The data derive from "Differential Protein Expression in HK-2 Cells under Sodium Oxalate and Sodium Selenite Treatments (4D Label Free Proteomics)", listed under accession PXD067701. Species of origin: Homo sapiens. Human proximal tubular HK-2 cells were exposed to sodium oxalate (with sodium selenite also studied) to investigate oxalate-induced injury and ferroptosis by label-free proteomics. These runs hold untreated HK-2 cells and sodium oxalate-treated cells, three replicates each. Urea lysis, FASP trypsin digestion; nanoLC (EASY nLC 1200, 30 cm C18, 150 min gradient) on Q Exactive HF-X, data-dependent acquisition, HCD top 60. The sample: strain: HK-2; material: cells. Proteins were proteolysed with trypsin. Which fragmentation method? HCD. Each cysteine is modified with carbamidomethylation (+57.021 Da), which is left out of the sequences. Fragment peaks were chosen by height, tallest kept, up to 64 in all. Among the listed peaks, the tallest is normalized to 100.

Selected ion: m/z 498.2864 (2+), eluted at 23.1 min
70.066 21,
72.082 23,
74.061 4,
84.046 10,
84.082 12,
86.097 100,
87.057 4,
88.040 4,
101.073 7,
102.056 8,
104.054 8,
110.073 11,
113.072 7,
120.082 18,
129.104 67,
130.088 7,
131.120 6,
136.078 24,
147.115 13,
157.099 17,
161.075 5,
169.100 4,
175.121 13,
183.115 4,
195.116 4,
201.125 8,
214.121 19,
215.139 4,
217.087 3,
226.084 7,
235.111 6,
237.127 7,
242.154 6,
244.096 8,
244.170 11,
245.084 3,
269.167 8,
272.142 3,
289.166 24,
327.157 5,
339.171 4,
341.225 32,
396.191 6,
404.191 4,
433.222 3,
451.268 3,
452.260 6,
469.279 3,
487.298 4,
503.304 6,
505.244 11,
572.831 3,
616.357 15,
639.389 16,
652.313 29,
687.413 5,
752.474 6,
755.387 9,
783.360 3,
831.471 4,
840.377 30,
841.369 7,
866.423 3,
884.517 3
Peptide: ENLGIQPPK
Assignment confidence: very strong
Precursor mass error: +13.5 ppm
Protein match: 26S proteasome regulatory subunit 6A (PSMC3, P17980)
Position in protein: 213-221
Species: Homo sapiens
Order not shown by the fragments: E1-N2, G4-I5
Peak identities:
- 70.066: immonium P
- 84.046: immonium E-H2O
- 84.082: immonium K-NH3
- 86.097: immonium L/I
- 87.057: immonium N
- 101.073: immonium Q
- 102.056: a1
- 129.104: y1-H2O
- 130.088: y1-NH3
- 147.115: y1
- 226.084: b2-H2O
- 244.096: b2
- 244.170: y2
- 339.171: b3-H2O
- 341.225: y3
- 396.191: b4-H2O
- 451.268: y4-H2O
- 452.260: y4-NH3
- 469.279: y4
- 639.389: y6
- 752.474: y7